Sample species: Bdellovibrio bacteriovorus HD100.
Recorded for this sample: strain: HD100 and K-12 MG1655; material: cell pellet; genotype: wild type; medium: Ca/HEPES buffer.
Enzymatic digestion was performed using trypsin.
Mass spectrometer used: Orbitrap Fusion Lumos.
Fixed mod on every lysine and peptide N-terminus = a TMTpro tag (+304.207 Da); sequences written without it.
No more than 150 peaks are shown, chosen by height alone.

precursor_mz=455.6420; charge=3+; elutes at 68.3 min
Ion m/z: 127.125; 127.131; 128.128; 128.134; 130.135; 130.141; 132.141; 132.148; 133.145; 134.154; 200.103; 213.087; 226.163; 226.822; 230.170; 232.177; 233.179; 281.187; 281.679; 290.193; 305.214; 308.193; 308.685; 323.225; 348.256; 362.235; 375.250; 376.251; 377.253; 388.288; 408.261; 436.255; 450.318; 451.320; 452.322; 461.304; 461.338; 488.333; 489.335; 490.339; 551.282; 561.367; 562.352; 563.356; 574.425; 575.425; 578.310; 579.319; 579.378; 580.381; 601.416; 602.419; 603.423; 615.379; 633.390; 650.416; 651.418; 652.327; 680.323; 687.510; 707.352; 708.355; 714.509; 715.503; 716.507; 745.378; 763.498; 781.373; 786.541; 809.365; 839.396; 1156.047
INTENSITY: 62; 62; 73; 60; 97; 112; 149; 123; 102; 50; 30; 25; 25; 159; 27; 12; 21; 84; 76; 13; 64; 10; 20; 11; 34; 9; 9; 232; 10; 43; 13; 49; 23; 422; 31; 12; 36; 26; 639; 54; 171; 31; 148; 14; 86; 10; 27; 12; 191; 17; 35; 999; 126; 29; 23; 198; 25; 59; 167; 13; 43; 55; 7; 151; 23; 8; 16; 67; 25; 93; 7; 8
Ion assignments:
451.320,y1 +K
226.163,y1^2
579.378,y2 +Q
290.193,y2^2
650.416,y3 +A
763.498,y4 +I
376.251,b1 +A
489.335,b2 +L
602.419,b3 +L
715.503,b4 +I
786.541,b5 +A
561.367,y2-H2O
562.352,y2-NH3
281.679,y2-NH3^2
633.390,y3-NH3
348.256,a1
461.338,a2
574.425,a3
687.510,a4
200.103,int(AQ)
305.214,intact tag
127.125,reporter
127.131,reporter
128.128,reporter
128.134,reporter
130.135,reporter
130.141,reporter
132.141,reporter
132.148,reporter
133.145,reporter
134.154,reporter
377.253,b1 isotope
452.322,y1 isotope
490.339,b2 isotope
563.356,y2-NH3 isotope
575.425,a3 isotope
580.381,y2 isotope
603.423,b3 isotope
651.418,y3 isotope
716.507,b4 isotope
Best hit: ALLIAQK
Confidence in the match: 99%
Modified residues: only the fixed ones
Formula: C51[13C]14H115N11[15N]4O15
Calculated mass: 1363.9048 Da
Explained intensity: 78%
Bonds covered: 6 of 6